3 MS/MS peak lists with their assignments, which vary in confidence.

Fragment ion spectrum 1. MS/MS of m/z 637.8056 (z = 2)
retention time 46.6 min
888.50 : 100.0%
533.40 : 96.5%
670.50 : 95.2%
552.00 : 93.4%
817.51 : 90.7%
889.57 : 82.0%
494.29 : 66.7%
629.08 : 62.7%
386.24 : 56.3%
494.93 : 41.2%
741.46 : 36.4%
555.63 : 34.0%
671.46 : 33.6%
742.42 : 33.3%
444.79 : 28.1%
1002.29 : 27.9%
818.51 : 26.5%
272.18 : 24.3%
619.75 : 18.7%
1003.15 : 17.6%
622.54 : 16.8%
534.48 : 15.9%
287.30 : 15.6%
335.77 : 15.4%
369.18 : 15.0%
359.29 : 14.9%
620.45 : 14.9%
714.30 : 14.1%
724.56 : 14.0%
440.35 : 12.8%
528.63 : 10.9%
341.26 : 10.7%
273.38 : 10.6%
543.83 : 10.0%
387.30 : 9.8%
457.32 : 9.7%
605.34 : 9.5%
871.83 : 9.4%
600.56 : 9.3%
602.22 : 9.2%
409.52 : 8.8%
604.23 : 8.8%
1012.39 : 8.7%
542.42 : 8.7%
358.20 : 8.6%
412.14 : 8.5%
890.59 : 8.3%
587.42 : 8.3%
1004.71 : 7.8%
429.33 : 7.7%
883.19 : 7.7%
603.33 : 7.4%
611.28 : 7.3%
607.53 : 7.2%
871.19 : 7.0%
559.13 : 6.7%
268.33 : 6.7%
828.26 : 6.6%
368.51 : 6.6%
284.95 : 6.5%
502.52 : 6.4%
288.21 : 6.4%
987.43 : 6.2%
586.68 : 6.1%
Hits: {"GN[Deamidated]DVAFHFNPR": "probable"}
Modified residues: deamidation on N2; Chemical formula: C57H79N17O17; Source protein: Galectin-3 (LGALS3, P17931); Stretches of unproven order: G1-N2, P10-R11
Fragment annotation: 888.50 [y7], 533.40 [y4], 670.50 [y5], 552.00 [y9++], 817.51 [y6], 494.29 [y8++], 629.08 [precursor-H2O++], 386.24 [y3], 671.46 [y5 M+1], 444.79 [y7++], 818.51 [y6 M+1], 272.18 [y2], 534.48 [y4 M+1], 335.77 [y5++], 369.18 [b4-H2O or y3-NH3], 359.29 [a4], 440.35 [b5-H2O], 605.34 [b6], 409.52 [y6++], 587.42 [b6-H2O], 987.43 [y8]

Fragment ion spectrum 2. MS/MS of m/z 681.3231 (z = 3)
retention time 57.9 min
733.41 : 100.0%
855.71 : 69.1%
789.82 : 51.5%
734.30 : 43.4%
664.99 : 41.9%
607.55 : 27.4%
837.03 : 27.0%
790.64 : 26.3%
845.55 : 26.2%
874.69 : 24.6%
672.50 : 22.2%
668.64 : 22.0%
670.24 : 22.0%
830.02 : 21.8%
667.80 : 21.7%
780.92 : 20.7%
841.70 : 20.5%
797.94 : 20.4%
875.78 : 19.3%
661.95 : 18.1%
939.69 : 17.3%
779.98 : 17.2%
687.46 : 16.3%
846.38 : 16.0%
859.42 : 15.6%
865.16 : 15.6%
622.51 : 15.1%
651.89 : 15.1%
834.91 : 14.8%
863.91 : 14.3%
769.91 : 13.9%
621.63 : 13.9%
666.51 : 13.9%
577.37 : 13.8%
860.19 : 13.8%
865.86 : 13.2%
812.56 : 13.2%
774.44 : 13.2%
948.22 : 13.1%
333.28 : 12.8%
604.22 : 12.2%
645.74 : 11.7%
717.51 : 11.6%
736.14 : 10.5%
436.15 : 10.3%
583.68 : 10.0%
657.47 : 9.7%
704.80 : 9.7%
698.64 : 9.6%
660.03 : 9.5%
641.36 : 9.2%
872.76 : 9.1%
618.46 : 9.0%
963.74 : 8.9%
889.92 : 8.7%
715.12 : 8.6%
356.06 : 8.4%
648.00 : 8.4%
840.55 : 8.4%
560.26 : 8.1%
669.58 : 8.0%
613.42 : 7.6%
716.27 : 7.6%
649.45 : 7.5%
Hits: {"FGQMLGSNMTEFHSQISK": "favoured"}
Fragment annotation: 733.41 [y13++], 855.71 [y15++], 789.82 [y14++], 672.50 [b12++], 577.37 [b5], 333.28 [b3], 604.22 [y10++], 704.80 [y12++], 613.42 [y16+++]

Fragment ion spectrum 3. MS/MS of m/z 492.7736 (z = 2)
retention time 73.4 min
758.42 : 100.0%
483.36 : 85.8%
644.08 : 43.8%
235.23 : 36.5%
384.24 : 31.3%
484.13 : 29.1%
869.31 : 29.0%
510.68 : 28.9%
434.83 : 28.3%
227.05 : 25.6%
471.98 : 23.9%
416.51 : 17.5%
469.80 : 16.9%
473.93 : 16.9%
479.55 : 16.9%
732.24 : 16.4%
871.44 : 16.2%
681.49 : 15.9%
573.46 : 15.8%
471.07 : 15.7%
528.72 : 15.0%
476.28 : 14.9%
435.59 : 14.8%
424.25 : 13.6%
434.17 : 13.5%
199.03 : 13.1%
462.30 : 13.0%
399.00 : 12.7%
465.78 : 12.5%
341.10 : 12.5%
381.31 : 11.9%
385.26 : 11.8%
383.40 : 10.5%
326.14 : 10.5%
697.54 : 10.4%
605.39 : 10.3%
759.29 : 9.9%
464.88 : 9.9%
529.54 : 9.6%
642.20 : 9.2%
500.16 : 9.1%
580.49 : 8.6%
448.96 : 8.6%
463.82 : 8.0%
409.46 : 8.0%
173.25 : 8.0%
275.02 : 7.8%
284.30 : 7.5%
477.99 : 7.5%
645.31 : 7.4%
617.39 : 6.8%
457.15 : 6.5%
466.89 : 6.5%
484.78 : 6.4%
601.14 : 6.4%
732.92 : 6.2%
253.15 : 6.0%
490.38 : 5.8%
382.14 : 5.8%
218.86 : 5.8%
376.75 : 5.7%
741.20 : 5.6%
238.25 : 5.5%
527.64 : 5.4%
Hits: {"ILNFLMHP": "secure"}
Modified residues: none; Chemical formula: C47H73N11O10S; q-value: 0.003; Source protein: Protein DEK (DEK, P35659); Stretches of unproven order: F4-L5
Fragment annotation: 758.42 [y6], 483.36 [precursor-H2O++], 644.08 [y5], 384.24 [y3], 869.31 [b7], 227.05 [b2], 732.24 [b6], 871.44 [y7], 471.07 [b4-NH3], 199.03 [a2], 341.10 [b3], 759.29 [y6 M+1], 601.14 [b5], 253.15 [y2], 741.20 [y6-NH3]

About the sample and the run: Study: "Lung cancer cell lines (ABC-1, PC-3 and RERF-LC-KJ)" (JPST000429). Organism: Homo sapiens. The proteins had been digested by trypsin. MS/MS on LTQ Orbitrap, fragmentation by CID. MS2 resolution: low (0.5 m/z tolerance).